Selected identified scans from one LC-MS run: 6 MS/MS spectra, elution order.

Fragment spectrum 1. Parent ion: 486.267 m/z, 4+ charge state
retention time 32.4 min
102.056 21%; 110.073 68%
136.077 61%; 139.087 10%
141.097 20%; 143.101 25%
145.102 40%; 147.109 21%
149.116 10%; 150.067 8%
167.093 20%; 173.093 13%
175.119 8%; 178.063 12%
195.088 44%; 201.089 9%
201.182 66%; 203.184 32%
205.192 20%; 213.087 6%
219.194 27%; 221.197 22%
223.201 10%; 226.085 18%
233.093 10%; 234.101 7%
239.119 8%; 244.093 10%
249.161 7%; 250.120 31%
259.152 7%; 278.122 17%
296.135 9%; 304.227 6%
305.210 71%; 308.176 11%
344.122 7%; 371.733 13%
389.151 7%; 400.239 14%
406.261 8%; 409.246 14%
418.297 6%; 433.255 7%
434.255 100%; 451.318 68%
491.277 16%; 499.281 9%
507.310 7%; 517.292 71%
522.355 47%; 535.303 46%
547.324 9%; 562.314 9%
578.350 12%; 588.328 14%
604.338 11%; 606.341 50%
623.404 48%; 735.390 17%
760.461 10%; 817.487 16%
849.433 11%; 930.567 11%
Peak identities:
  451.318 y(1)
  522.355 y(2)
  623.404 y(3)
  760.461 y(4)
  817.487 y(5)
  409.246 y(5)^2+
  930.567 y(6)
  547.324 y(7)^2+
  604.338 y(8)^2+
  434.255 b(1)
  535.303 b(2)
  606.341 b(3)
  735.390 b(4)
  849.433 b(5)
  371.733 y(4)-H2O^2+
  400.239 y(5)-H2O^2+
  517.292 b(2)-H2O
  588.328 b(3)-H2O
  406.261 a(1)
  507.310 a(2)
  578.350 a(3)
  167.093 int(GH-CO)
  173.093 int(TA)
  195.088 int(GH)
  201.089 int(AE)
  244.093 int(EN)
  296.135 int(GHT)
  102.056 E immonium
  110.073 H immonium
  136.077 Y immonium
Call: [iTRAQ8plex]-ETAENYLGHTAK[iTRAQ8plex]
Reliability: 99%

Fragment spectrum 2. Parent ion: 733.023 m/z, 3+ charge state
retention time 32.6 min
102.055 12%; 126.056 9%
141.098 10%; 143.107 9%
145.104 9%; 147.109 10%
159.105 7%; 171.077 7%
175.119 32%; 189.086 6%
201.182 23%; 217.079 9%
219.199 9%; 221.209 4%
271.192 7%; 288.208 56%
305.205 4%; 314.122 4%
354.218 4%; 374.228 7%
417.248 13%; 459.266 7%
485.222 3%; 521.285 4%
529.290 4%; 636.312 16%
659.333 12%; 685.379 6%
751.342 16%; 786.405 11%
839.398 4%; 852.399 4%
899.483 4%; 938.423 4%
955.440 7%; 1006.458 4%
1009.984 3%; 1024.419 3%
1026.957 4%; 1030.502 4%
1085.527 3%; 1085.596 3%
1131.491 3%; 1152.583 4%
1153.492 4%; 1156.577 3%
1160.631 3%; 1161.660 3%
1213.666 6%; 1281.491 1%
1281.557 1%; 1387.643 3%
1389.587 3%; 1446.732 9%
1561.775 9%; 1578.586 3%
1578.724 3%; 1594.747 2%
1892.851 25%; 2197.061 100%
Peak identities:
  175.119 y(1)
  288.208 y(2)
  417.248 y(3)
  659.333 y(12)^2+
  1446.732 y(13)
  1561.775 y(14)
  521.285 b(2)
  636.312 b(3)
  751.342 b(4)
  1024.419 b(7)
  1281.557 b(10)
  955.440 b(15)^2+
  786.405 y(6)-NH3
  899.483 y(7)-NH3
  1156.577 y(10)-NH3
  1892.851 b(15)-NH3
  2197.061 precursor
  102.055 E immonium
Call: [iTRAQ8plex]-SEDDESGAGELTREELR
Reliability: 99%

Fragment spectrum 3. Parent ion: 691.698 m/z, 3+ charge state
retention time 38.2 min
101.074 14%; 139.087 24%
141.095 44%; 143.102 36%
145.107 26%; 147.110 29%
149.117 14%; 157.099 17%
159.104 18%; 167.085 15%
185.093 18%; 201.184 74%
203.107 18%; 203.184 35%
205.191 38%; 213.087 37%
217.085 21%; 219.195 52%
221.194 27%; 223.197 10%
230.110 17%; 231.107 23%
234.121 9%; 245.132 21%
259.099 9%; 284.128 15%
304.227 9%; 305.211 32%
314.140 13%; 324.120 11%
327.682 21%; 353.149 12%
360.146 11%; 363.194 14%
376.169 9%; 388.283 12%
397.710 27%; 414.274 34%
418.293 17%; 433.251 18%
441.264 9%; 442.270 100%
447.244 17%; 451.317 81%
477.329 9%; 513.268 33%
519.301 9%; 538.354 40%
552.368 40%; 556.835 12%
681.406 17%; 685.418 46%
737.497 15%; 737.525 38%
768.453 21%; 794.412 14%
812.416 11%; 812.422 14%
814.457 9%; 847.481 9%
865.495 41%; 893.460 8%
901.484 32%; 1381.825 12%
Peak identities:
  451.317 y(1)
  538.354 y(2)
  685.418 y(3)
  814.457 y(4)
  901.484 y(5)
  442.270 b(1)
  327.682 b(3)^2+
  363.194 b(4)^2+
  812.422 b(5)
  513.268 b(7)^2+
  794.412 b(5)-H2O
  397.710 b(5)-H2O^2+
  447.244 b(6)-H2O^2+
  414.274 a(1)
  305.211 whole tag
Call: [iTRAQ8plex]-HPDASVNFSEFSK[iTRAQ8plex]
Reliability: 99%

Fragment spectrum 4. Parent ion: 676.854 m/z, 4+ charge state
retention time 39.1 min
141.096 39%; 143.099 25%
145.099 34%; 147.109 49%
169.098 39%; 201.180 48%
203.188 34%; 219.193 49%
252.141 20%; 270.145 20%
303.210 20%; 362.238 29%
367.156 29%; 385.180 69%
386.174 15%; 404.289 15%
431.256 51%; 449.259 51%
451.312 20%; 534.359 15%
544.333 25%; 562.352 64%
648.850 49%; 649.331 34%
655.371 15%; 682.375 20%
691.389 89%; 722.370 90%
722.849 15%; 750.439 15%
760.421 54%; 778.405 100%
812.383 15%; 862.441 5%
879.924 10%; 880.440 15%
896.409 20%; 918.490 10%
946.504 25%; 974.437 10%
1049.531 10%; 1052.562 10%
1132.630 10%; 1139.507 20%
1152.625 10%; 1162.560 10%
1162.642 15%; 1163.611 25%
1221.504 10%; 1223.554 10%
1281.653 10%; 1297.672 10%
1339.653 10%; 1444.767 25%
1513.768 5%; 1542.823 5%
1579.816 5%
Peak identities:
  1152.625 y(7)
  648.850 y(9)^2+
  722.370 y(10)^2+
  1542.823 y(11)
  362.238 b(1)
  449.259 b(2)
  562.352 b(3)
  691.389 b(4)
  946.504 b(7)
  431.256 b(2)-H2O
  544.333 b(3)-H2O
  760.421 b(5)-H2O
  534.359 a(3)
  270.145 int(PAT)
Call: [iTRAQ8plex]-GSLESPATDVFGSTEEGEK[iTRAQ8plex]R
Reliability: 90%

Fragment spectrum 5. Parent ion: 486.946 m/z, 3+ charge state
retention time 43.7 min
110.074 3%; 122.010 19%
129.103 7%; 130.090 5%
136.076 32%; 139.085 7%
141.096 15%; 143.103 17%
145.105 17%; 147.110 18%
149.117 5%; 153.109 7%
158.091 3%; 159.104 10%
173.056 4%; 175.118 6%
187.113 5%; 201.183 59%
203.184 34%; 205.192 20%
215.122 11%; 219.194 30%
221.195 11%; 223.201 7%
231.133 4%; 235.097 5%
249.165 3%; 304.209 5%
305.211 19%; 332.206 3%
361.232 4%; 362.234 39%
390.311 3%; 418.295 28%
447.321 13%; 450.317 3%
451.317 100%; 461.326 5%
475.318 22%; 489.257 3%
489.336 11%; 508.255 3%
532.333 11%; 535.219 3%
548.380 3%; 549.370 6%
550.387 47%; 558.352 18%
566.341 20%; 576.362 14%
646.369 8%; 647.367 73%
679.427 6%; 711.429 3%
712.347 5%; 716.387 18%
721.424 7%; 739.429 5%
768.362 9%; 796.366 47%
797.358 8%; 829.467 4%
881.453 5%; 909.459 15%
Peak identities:
  451.317 y(1)
  550.387 y(2)
  362.234 b(1)
  475.318 b(2)
  532.333 b(3)
  647.367 b(4)
  796.366 b(5)
  447.321 a(2)
  305.211 whole tag
Call: [iTRAQ8plex]-GLGDC[Methylthio]LVK[iTRAQ8plex]
Reliability: 99%

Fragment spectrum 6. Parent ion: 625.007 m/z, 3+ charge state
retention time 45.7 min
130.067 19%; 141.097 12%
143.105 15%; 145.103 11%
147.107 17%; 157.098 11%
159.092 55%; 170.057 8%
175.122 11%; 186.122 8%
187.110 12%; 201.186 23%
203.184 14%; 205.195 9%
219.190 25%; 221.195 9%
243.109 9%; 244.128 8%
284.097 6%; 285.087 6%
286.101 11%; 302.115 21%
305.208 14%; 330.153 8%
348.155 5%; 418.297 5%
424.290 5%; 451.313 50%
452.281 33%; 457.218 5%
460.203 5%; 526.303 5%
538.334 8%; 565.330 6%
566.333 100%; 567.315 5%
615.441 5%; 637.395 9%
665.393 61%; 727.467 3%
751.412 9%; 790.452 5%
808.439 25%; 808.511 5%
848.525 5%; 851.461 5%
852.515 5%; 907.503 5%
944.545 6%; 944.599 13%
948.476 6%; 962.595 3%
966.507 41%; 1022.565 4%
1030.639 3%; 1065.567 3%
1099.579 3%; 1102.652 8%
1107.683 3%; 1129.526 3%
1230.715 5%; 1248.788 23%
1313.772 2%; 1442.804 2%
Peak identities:
  451.313 y(1)
  751.412 y(4)
  808.439 y(5)
  907.503 y(6)
  452.281 b(1)
  566.333 b(2)
  665.393 b(3)
  851.461 b(4)
  966.507 b(5)
  1065.567 b(6)
  948.476 b(5)-H2O
  424.290 a(1)
  538.334 a(2)
  637.395 a(3)
  243.109 int(GGQ)
  159.092 W immonium
Call: [iTRAQ8plex]-FNVWDVGGQDK[iTRAQ8plex]
Reliability: 99%

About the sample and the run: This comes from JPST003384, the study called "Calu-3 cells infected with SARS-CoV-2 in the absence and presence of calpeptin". The sample comes from Homo sapiens. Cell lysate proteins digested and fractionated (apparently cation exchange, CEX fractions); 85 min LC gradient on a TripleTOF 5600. The proteins underwent trypsin digestion. Instrument: TripleTOF 5600.